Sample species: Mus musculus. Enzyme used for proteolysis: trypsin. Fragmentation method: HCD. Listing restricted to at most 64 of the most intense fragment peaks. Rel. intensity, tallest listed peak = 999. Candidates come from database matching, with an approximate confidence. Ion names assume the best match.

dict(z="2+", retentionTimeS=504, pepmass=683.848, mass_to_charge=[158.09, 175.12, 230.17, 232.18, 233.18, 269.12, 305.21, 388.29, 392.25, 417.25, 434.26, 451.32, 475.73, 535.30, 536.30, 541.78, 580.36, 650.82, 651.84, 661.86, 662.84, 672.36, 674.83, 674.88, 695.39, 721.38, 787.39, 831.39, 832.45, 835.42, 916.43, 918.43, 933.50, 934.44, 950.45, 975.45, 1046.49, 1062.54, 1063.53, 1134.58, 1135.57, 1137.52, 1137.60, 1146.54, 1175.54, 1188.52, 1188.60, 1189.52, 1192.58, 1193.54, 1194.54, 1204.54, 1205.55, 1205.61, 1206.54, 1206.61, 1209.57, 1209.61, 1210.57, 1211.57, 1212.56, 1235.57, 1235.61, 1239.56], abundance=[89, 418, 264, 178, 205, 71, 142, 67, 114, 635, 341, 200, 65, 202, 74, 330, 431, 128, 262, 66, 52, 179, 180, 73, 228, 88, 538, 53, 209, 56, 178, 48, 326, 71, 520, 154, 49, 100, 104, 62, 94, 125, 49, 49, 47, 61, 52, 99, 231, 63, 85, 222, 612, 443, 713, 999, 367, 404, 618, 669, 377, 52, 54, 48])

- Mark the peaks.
  417.25 y3
950.45 b7
175.12 y1
1192.58 b9
975.45 y9
305.21 whole tag
392.25 b1
1063.53 b8
158.09 y1-NH3
721.38 b5
536.30 b3
835.42 b6
831.39 y7
918.43 y8
1175.54 b9-NH3

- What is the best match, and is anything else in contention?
  [TMTpro]-SGSGQNDLER (almost certain)

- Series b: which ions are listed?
  b1, b3, b5, b6, b7, b8 and b9.

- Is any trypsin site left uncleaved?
  None.

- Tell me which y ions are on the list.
  y1, y3, y7, y8 and y9.